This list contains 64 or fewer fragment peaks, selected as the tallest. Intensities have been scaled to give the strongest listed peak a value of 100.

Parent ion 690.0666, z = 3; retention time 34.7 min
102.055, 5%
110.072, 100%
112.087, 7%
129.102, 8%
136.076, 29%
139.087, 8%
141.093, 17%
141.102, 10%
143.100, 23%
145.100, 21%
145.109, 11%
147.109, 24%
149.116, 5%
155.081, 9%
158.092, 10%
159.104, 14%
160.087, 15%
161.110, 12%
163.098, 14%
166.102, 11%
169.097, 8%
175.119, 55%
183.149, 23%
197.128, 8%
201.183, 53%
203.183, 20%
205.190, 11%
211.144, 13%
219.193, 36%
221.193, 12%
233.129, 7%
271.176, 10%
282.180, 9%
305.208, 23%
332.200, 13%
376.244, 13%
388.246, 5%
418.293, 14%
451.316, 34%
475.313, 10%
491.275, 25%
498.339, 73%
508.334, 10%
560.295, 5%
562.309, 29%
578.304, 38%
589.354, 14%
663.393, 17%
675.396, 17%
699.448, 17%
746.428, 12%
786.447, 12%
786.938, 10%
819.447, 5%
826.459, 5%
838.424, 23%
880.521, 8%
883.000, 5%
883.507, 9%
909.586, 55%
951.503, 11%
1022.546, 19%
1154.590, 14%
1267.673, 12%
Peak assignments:
y1: 175.119
y7: 699.448
y9: 909.586
b3: 578.304
b5: 838.424
b6: 951.503
b7: 1022.546
y1-NH3: 158.092
y2-NH3: 271.176
b3-H2O: 560.295
PIA internal: 282.180
immonium E: 102.055
immonium H: 110.072
immonium R-NH3: 112.087
immonium Y: 136.076
Candidate: [iTRAQ8plex]-SGEPYIAHPIAVAGLLR (high, 90%)
Elemental formula: C88[13C]7H154N25[15N]O25 | Share of listed intensity explained: 33% | Bonds covered: 7 of 16 | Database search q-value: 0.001 | Stretches of unproven order: S1-E3, P4-Y5, P9-I10, A11-L16

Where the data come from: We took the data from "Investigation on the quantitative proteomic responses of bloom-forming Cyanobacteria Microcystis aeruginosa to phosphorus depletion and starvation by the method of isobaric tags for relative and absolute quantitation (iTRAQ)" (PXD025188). The origin of the sample is Microcystis aeruginosa. Sample conditions: strain: FACHB-905; material: cells; medium: BG-11 with varied phosphorus; time: 7 days; mixed conditions: phosphorus 5.4 mg/L (2 replicates), 0.054 mg/L (3 replicates), 0 mg/L (3 replicates); fraction: SCX fraction 10. Cleavage enzyme: trypsin. Peptides were fragmented with HCD and the spectra were recorded on Q Exactive HF.